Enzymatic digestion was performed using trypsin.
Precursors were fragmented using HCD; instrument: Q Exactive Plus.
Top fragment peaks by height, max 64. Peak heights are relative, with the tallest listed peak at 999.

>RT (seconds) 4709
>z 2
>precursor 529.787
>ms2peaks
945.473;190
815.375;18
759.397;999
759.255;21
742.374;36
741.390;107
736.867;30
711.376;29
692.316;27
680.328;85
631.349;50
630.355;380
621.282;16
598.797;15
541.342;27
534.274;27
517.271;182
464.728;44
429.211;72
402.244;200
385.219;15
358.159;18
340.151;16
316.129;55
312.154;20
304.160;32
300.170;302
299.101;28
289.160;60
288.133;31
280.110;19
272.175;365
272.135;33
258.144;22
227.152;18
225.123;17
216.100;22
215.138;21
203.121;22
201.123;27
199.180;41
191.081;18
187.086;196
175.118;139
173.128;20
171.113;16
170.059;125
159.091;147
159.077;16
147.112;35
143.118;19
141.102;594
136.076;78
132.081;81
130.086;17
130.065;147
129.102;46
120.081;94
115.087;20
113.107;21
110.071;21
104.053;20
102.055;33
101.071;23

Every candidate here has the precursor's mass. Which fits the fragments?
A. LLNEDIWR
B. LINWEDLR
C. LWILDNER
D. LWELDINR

D
b and y ions with a match: 2 for A, 2 for B, 5 for C and 9 for D.

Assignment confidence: 99%
Peak identities:
102.055  imm. E
159.091  imm. W
175.118  y1
272.135  y2-NH3
272.175  a2
288.133  WE-CO internal
289.160  y2
300.170  b2
316.129  WE internal
340.151  ELD-H2O internal
358.159  ELD internal
385.219  y3-NH3
402.244  y3
429.211  b3
464.728  y7-NH3++
517.271  y4
630.355  y5
741.390  y6-H2O
742.374  y6-NH3
759.397  y6
945.473  y7